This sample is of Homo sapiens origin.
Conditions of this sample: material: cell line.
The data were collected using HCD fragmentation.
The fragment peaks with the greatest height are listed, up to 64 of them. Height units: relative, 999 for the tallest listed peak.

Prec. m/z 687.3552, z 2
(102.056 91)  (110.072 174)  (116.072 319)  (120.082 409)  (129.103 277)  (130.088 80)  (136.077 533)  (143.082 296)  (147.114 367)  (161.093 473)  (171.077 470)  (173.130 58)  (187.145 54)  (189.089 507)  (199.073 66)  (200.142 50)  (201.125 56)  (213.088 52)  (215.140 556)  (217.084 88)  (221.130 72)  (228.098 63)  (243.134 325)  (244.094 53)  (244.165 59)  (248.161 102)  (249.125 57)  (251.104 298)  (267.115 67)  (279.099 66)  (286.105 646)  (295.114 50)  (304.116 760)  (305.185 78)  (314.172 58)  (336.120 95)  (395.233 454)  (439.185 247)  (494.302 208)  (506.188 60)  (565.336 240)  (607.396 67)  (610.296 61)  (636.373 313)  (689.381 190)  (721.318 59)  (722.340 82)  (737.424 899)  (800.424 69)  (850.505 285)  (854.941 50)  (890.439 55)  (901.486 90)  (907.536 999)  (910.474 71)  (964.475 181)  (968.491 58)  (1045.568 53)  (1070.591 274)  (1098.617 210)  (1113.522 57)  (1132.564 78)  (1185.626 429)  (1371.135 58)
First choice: STDYGLTAAVFTK (confidence 0.99)
Molecular formula: C62H96N14O21 | Calculated mass: 1372.6874 Da | Matched intensity: 76% | Backbone bonds with an ion: 11 of 12 | Taxon: Homo sapiens | Precursor neutral mass: 1372.696 Da | Order not shown by the fragments: S1-T2
Annotation:
y9	907.536
y7	737.424
b3	304.116
b3-H2O	286.105
int LT	215.140
Y immonium	136.077
b2	189.089
a2	161.093
b2-H2O	171.077
y3	395.233
y11	1185.626
F immonium	120.082
y1	147.114
y6	636.373
int DY-CO	251.104
int AA	143.082
y8	850.505
y1-H2O	129.103
y10	1070.591
y5	565.336
y4	494.302
y2	248.161
int DYG	336.120
int TD	217.084
y1-NH3	130.088
int FT-CO	221.130
int DY	279.099
int TD-H2O	199.073
b5-H2O	506.188
int FT	249.125
int LT-CO	187.145